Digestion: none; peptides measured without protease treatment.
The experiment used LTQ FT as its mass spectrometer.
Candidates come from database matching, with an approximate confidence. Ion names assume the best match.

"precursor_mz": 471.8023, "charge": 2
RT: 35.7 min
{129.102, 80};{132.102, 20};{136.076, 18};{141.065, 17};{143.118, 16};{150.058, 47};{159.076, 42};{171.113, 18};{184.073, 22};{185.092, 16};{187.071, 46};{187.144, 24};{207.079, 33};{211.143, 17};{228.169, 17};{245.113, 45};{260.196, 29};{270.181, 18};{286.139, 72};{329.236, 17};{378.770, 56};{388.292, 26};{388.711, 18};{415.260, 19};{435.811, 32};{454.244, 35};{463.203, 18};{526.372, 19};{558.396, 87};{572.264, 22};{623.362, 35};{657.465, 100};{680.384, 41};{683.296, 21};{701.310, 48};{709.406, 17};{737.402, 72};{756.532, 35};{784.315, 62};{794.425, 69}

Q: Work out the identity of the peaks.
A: y1 +L (132.102) | y2 +K (260.196) | y3 +K (388.292) | y5 +AV (558.396) | y6 +V (657.465) | y6^2 (329.236) | y7 +V (756.532) | y7^2 (378.770) | b2 +GE (187.071) | b3 +V (286.139) | a2 (159.076) | internal VVA (270.181)

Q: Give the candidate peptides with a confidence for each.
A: GEVVAVKKL, 99%

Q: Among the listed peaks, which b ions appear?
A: b2 and b3.

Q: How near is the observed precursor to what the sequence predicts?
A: The calculated m/z is 471.8028, so the error is -1.0 ppm.